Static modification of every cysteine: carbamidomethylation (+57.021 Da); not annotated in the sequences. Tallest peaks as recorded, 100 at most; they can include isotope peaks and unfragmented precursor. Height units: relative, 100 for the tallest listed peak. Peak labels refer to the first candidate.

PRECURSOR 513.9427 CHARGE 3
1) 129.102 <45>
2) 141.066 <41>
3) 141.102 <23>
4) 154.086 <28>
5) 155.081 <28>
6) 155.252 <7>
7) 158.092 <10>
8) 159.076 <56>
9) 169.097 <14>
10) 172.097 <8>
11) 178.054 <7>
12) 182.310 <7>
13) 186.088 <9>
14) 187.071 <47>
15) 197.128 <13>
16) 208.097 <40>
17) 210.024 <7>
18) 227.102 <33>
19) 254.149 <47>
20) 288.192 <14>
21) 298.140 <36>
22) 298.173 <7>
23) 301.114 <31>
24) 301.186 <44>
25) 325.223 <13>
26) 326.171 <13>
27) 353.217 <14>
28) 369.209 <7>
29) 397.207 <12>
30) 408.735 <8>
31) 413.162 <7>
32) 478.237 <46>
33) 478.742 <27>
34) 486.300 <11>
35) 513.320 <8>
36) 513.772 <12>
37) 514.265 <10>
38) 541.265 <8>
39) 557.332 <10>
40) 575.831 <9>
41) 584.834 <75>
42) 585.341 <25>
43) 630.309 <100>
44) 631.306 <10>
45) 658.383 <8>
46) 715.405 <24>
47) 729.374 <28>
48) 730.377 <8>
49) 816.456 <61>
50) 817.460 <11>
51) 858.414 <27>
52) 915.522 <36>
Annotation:
301.186,y3
486.300,y5
557.332,y6
658.383,y7
715.405,y8
816.456,y9
408.735,y9^2+
915.522,y10
584.834,y13^2+
187.071,b2
301.114,b3
129.102,y1-H2O
575.831,y13-H2O^2+
159.076,a2
254.149,PGV internal
353.217,PGVV internal
585.341,y13^2+ isotope
817.460,y9 isotope
Call: GENAPGVVTGTAGKPGK 99%
Modified residues: none; Chemical formula: C65H110N20O23; Precursor error: +0.6 ppm; Backbone bonds with an ion: 10 of 16; Protein's organism: Amycolatopsis mediterranei

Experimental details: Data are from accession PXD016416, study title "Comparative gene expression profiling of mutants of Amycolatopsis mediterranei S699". The analysed material came from Amycolatopsis mediterranei S699. Sample details: material: cells. Proteins were cut into peptides with trypsin. The instrument used was Q Exactive.